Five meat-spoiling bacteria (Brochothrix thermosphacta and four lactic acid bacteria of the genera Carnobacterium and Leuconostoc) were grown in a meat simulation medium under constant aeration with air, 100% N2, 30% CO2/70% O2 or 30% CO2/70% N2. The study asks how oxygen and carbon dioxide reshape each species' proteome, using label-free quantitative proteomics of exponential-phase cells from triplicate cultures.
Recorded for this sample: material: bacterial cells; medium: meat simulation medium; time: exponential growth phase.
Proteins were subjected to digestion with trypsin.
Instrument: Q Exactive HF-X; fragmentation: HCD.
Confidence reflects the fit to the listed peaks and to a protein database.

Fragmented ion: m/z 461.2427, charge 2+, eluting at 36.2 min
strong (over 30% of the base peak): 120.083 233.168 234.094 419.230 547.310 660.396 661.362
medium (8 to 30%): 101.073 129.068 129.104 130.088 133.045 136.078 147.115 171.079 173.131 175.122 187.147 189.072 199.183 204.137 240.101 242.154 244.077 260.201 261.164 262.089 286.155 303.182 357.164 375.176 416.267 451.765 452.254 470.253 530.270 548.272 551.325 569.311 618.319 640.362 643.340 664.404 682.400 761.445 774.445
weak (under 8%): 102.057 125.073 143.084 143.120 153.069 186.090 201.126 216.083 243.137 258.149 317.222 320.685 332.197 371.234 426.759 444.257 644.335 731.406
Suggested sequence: C[Carbamidomethyl]TLMIQR
Est. probability: 99%
PTMs: carbamidomethylation on C1 | Formula: C37H68N12O11S2 | Theoretical neutral mass: 920.4572 Da | Mass error: +14.8 ppm | Cleavages seen: 6 of 6 | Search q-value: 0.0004 | Residues the ladder does not order: none
Labelled peaks: 660.40: y5; 547.31: y4; 234.09: a2; 416.27: y3; 133.05: a1; 175.12: y1; 262.09: b2; 761.45: y6; 244.08: b2-18; 357.16: b3-18; 303.18: y2; 286.16: y2-17; 375.18: b3; 101.07: immonium Q